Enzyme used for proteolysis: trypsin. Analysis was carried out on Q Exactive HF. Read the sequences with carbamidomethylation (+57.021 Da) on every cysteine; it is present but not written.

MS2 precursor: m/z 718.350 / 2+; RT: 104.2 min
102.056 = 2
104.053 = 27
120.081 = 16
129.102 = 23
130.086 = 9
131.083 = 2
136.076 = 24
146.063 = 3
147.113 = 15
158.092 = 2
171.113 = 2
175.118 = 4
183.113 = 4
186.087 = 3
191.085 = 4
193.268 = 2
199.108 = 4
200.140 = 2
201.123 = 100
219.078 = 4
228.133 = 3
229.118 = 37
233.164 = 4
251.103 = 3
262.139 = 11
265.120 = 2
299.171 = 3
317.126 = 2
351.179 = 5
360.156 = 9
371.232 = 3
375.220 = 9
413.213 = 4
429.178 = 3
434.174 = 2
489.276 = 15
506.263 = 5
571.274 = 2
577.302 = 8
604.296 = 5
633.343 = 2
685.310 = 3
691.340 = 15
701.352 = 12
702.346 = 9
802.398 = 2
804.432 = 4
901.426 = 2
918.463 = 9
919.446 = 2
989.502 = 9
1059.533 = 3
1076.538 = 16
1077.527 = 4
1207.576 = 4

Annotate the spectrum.
147.113,y1
262.139,y2
375.220,y3
506.263,y4
577.302,y5
691.340,y6
804.432,y7
918.463,y8
989.502,y9
1076.538,y10
1207.576,y11
604.296,y11^2+
229.118,b2
360.156,b3
129.102,y1-H2O
130.086,y1-NH3
1059.533,y10-NH3
429.178,b4-H2O
201.123,a2
158.092,int(AN-CO)
186.087,int(AN)
191.085,int(MS-CO)
200.140,int(NI-CO)
219.078,int(MS)
228.133,int(NI)
299.171,int(ANI)
317.126,int(NAM)
413.213,int(ANIN)
104.053,imm M

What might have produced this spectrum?
DIMSANINAMLDK
Assignment confidence: near certain